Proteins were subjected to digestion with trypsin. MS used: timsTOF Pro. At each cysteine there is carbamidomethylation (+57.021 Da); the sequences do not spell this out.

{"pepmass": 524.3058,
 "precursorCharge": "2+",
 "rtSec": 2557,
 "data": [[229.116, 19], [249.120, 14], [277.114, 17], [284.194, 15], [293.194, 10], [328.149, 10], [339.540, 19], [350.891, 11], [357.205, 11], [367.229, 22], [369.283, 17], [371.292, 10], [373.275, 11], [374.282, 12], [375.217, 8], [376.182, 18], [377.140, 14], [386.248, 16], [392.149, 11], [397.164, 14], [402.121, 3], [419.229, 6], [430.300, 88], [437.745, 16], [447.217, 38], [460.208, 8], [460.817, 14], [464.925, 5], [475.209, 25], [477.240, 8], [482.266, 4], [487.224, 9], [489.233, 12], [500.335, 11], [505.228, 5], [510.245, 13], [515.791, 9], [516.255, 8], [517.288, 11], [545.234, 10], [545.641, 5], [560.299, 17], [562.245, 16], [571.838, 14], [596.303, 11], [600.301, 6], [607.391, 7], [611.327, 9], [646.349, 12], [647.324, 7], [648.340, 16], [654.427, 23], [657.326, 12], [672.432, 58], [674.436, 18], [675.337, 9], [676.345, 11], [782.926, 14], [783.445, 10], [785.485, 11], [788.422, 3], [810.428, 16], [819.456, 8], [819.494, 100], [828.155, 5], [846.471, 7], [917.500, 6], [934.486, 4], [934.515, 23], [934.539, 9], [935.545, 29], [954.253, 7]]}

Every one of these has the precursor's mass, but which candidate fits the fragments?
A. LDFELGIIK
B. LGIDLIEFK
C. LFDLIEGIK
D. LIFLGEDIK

Result: A, LDFELGIIK.

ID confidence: very strong
Fragment assignments:
- y3+, 373.28
- y4+, 430.30
- y6+, 672.43
- y7+, 819.49
- y8+, 934.52
- b2+, 229.12
- b3+, 376.18
- b4+, 505.23
- b6+, 675.34
- b7+, 788.42
- y6-H2O+, 654.43
- y8-NH3+, 917.50
- b4-H2O+, 487.22
- b5-H2O+, 600.30
- b6-H2O+, 657.33
- precursor-NH3++, 515.79
- int LGI, 284.19